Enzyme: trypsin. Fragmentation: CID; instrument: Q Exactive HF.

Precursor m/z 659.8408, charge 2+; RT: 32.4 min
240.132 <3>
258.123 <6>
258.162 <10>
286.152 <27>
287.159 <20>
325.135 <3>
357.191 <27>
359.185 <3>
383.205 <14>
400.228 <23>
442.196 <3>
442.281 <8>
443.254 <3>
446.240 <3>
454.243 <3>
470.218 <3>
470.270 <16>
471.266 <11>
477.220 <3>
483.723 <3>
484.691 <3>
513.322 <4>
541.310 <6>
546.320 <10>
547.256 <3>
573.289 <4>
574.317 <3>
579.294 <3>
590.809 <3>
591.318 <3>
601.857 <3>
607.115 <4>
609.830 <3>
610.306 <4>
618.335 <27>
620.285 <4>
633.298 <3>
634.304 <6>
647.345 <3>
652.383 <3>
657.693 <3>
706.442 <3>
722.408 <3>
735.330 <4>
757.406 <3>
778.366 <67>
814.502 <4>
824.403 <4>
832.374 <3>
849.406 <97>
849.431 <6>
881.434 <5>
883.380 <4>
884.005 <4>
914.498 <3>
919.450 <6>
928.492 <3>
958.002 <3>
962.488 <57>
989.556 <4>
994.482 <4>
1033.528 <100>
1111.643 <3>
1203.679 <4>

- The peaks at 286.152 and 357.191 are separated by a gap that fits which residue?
  It works out to 71.039, which fits alanine (A) (residue mass 71.037).

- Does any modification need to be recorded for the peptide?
  Yes, this peptide carries carbamidomethylation on C6.

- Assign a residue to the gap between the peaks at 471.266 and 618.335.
  The peaks are 147.069 apart, matching phenylalanine (F) with residue mass 147.068.

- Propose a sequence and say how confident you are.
  * VWAIAC[Carbamidomethyl]FAPQR	99%

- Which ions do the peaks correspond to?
  internal WA = 258.123, a2 = 258.162, b2 = 286.152, b3 = 357.191, y3-NH3 = 383.205, y3 = 400.228, a4 = 442.281, y4-NH3 = 454.243, b4 = 470.270, y4 = 471.266, a5 = 513.322, b5 = 541.310, y10^2 = 610.306, y5 = 618.335, y6 = 778.366, y7-NH3 = 832.374, y7 = 849.406, b8 = 919.450, y8 = 962.488, y9 = 1033.528

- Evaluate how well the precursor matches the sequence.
  The calculated m/z comes out at 659.8399, for an error of +1.4 ppm.